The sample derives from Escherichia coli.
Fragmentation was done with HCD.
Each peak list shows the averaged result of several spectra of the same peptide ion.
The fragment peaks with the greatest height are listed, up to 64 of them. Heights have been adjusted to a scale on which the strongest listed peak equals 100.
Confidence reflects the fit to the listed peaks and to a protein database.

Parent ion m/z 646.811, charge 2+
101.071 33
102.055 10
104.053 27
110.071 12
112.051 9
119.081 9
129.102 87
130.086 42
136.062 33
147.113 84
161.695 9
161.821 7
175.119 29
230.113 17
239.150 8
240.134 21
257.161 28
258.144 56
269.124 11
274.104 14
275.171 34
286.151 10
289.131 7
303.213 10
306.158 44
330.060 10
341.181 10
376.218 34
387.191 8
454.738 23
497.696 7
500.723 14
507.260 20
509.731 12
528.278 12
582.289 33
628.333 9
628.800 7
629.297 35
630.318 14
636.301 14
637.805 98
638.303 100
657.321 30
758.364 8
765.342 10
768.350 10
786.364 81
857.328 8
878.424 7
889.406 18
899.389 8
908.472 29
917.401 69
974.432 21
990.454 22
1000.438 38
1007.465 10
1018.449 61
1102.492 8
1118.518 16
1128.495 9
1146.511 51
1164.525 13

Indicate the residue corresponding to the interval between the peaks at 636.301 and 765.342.
The interval measures 129.041 and matches glutamate (E), residue mass 129.043.

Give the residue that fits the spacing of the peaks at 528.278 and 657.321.
Delta = 129.043; match: glutamate (E) (residue mass 129.043).

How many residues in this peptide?
A total of 10 residues.

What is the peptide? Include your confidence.
EREIEEMTQK - confident

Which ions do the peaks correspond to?
101.071 -> imm Q, 102.055 -> a1, 104.053 -> imm M, 129.102 -> y1-H2O, 130.086 -> y1-NH3, 147.113 -> y1, 230.113 -> internal-TQ, 257.161 -> y2-H2O, 258.144 -> y2-NH3, 269.124 -> b2-NH3, 275.171 -> y2, 286.151 -> b2, 376.218 -> y3, 500.723 -> b8-H2O^2+, 507.260 -> y4, 509.731 -> b8^2+, 528.278 -> b4, 582.289 -> y9^2+, 636.301 -> y5, 637.805 -> precursor-H2O^2+, 638.303 -> precursor-NH3^2+, 657.321 -> b5, 758.364 -> a6, 765.342 -> y6, 768.350 -> b6-H2O, 786.364 -> b6, 878.424 -> y7, 889.406 -> a7, 899.389 -> b7-H2O, 917.401 -> b7, 990.454 -> y8-NH3, 1000.438 -> b8-H2O, 1007.465 -> y8, 1018.449 -> b8, 1118.518 -> a9, 1128.495 -> b9-H2O, 1146.511 -> b9

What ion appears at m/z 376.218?
The peak at m/z 376.218 is the ion y3, which here means the last 3 residues (TQK), charge 1+.

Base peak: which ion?
That's precursor-NH3^2+ at m/z 638.303, in other words the whole peptide after loss of ammonia.

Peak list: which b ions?
b2, b4, b5, b6, b7, b8 and b9.